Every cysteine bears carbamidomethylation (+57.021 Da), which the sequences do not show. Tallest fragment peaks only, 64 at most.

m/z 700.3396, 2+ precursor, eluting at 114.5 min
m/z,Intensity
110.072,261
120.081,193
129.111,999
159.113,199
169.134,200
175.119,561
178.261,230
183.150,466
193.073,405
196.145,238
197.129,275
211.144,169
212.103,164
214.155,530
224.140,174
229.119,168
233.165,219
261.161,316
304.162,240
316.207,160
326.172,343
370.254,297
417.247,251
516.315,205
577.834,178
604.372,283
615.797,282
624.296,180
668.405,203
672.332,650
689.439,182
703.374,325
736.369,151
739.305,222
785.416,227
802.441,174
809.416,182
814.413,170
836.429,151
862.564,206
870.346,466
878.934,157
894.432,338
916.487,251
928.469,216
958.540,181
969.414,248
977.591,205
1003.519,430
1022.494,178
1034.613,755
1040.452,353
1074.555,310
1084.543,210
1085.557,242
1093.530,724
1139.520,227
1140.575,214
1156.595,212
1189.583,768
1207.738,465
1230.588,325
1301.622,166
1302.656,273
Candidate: FLVAVMSSETCR
Confidence: 0.90
Alternatives: -
PTMs: only the fixed ones | Error: +0.8 ppm | Explained intensity: 15% | Species: Rhizobium etli | Neutral mass: 1398.665 Da
Assigned peaks:
ion	m/z
imm. F	120.081
y(1)	175.119
a(2)	233.165
b(2)	261.161
y(6)	739.305
y(7)	870.346
y(8)	969.414
y(9)	1040.452
y(10)	1139.520

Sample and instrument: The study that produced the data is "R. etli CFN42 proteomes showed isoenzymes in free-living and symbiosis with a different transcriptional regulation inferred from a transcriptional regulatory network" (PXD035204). Species sampled: Rhizobium etli CFN 42. Protein digestion was performed with trypsin. Precursors were fragmented using HCD; instrument: LTQ.